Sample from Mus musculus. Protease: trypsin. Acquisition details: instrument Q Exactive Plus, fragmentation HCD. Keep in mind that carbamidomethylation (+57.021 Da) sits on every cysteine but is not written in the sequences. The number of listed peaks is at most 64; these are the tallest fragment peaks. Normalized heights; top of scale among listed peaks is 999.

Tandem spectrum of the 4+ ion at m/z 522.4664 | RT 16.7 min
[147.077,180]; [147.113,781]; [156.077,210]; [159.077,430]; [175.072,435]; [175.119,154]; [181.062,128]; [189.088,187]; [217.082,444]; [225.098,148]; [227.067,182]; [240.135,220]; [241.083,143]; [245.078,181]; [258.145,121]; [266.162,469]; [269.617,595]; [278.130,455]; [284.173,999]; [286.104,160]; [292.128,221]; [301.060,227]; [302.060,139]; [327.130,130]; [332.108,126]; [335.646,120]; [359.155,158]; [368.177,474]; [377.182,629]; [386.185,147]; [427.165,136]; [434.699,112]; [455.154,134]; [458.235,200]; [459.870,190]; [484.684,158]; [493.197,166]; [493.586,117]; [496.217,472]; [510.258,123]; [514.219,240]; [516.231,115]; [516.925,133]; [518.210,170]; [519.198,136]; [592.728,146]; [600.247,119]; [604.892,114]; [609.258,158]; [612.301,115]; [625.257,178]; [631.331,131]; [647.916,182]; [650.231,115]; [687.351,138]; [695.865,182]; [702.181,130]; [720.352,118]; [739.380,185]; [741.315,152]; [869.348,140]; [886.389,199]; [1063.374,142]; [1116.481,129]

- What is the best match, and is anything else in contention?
  1. KDDSHSAEDSEDEKDDHK [0.99]

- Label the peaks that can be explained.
  y2 (284.173); y1 (147.113); y6-H2O++ (377.182); y4-H2O (496.217); y2-H2O (266.162); y4 (514.219); b5++ (292.128); y7 (886.389); parent-NH3++++ (518.210); b9++ (493.197); y10++ (609.258); b9-NH3++ (484.684); b3 (359.155); b7 (741.315); y6++ (386.185); b11-NH3++ (592.728); b8-NH3++ (427.165); internal DDSH (455.154); b6-NH3++ (327.130); internal EDS (332.108); b6++ (335.646); y10-H2O++ (600.247); b12-NH3++ (650.231); y7-H2O++ (434.699)

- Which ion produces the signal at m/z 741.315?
  m/z 741.315 is identified as b7, representing the first 7 residues (KDDSHSA), charge 1+.

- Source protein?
  Nuclear ubiquitous casein and cyclin-dependent kinase substrate 1 (Nucks1, Q80XU3), residues 70 to 87.

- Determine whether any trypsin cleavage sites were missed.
  Cleavage did not occur after K1 and K14; the total is 2.